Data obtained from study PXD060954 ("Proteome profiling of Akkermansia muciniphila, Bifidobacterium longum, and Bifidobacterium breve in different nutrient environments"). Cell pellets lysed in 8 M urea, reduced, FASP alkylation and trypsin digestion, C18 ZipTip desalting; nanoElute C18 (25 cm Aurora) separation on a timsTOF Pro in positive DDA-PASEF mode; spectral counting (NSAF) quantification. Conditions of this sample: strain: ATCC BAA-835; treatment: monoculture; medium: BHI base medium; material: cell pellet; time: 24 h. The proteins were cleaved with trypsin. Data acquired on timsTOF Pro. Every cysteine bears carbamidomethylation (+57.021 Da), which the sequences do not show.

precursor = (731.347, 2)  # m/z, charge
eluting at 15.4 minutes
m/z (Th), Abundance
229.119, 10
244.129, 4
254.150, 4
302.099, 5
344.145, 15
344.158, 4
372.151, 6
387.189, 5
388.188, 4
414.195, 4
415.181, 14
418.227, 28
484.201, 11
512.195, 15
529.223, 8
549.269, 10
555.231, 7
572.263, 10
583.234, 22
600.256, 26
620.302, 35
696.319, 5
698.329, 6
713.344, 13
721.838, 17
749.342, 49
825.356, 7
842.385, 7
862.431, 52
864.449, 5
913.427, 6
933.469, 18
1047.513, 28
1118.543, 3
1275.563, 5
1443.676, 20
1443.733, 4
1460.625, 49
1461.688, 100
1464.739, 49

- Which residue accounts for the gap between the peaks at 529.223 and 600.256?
  The spacing comes out at 71.033. That corresponds to alanine (A), residue mass 71.037.

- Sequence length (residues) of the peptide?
  Residues: 14.

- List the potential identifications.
  LDDANALEAMN(deam)GVK
Assignment confidence: 0.95

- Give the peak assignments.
  - y4, 418.23
- y5, 549.27
- y6, 620.30
- y7, 749.34
- y8, 862.43
- y9, 933.47
- y10, 1047.51
- y11, 1118.54
- b2, 229.12
- b3, 344.15
- b4, 415.18
- b5, 529.22
- b6, 600.26
- b7, 713.34
- b8, 842.39
- b9, 913.43
- b5-NH3, 512.20
- b6-NH3, 583.23
- b7-NH3, 696.32
- b8-NH3, 825.36
- a4, 387.19
- a6, 572.26
- parent, 1461.69
- internal DDA, 302.10
- internal DANA, 372.15

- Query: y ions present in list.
  y4, y5, y6, y7, y8, y9, y10 and y11.

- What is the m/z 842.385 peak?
  Assignment for m/z 842.385: b8, i.e. the first 8 residues (LDDANALE), charge 1+.

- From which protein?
  Transporter, hydrophobe/amphiphile efflux-1 (HAE1) family (Amuc_2030, B2UP69), residues 292 to 305.

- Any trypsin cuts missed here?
  Zero.